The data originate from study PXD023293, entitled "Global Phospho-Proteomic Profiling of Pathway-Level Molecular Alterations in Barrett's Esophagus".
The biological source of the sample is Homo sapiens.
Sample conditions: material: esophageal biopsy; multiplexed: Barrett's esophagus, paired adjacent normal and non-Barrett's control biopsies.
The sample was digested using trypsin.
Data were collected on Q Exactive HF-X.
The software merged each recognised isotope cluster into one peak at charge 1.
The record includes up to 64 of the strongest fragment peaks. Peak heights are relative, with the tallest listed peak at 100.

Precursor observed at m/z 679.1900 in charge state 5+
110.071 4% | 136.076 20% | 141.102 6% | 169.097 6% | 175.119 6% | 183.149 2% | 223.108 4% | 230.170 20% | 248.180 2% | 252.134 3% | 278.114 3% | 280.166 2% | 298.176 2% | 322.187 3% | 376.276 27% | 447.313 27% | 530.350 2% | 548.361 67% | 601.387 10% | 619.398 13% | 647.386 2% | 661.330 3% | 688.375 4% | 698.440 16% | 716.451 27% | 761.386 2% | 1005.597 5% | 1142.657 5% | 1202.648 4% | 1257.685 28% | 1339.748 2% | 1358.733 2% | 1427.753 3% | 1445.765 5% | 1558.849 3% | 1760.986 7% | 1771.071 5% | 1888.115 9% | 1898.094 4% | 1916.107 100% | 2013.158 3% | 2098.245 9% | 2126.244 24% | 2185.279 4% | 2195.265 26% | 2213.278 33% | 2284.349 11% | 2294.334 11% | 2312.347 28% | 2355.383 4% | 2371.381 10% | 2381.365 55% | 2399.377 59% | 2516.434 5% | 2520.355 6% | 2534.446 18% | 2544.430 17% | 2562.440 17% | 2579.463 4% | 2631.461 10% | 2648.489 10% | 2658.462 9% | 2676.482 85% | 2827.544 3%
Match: (tmt)-TSETK(tmt)HDTSLK(tmt)PISVSYNPATAK(tmt) (near certain)
Mods: a TMT 6/10/11-plex tag on the N-terminus, a TMT 6/10/11-plex tag on K5, a TMT 6/10/11-plex tag on K11 and a TMT 6/10/11-plex tag on K23
Error: -1.0 ppm
Matched intensity: 92%
Neutral mass: 3390.914 Da
Fragment annotation: immonium H at 110.071 | immonium Y at 136.076 | int PA-CO at 141.102 | int PA at 169.097 | cleaved tag at 230.170 | int YN at 278.114 | int PIS-H2O at 280.166 | int PIS at 298.176 | y1 at 376.276 | y2 at 447.313 | y3-H2O at 530.350 | y3 at 548.361 | y4-H2O at 601.387 | y4 at 619.398 | y5-H2O at 698.440 | y5 at 716.451 | b5 at 1005.597 | b6 at 1142.657 | b7 at 1257.685 | b8 at 1358.733 | b9-H2O at 1427.753 | b9 at 1445.765 | b10 at 1558.849 | a11 at 1888.115 | b11-H2O at 1898.094 | b11 at 1916.107 | b12 at 2013.158 | a13 at 2098.245 | b13 at 2126.244 | a14 at 2185.279 | b14-H2O at 2195.265 | b14 at 2213.278 | a15 at 2284.349 | b15-H2O at 2294.334 | b15 at 2312.347 | a16 at 2371.381 | b16-H2O at 2381.365 | b16 at 2399.377 | a17 at 2534.446 | b17-H2O at 2544.430 | b17 at 2562.440 | a18 at 2648.489 | b18-H2O at 2658.462 | b18 at 2676.482 | b20-NH3 at 2827.544